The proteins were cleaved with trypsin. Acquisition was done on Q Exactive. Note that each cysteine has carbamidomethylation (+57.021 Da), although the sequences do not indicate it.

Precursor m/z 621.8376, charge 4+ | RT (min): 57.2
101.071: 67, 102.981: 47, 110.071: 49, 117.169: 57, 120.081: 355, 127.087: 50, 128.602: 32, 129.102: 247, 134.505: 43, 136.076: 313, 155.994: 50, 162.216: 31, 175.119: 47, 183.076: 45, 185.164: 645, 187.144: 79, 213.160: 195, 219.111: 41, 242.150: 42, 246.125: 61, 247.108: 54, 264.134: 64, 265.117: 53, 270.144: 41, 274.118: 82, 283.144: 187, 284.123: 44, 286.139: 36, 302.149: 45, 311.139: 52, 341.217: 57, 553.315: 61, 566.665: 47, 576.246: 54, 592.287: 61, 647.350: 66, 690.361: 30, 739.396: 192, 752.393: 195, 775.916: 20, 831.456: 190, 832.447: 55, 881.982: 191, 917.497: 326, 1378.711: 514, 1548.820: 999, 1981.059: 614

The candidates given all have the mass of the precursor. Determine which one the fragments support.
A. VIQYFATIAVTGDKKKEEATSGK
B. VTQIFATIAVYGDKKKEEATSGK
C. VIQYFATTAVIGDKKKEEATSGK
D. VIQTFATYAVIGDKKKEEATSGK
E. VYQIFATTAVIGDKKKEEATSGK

The answer is VIQYFATIAVTGDKKKEEATSGK, option A. The counts of b and y ions that match are 10 for A, 2 for B, 8 for C, 4 for D and 6 for E.

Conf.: high, 99%
Fragment ions:
553.315 → y10(2+)
1378.711 → y13
739.396 → y14(2+)
1548.820 → y15
831.456 → y16(2+)
881.982 → y17(2+)
917.497 → y18(2+)
1981.059 → y19
213.160 → b2
341.217 → b3
129.102 → y1-H2O
185.164 → a2
219.111 → internal FA
242.150 → internal IQ
283.144 → internal YF-CO
311.139 → internal YF
101.071 → Q immonium
120.081 → F immonium
136.076 → Y immonium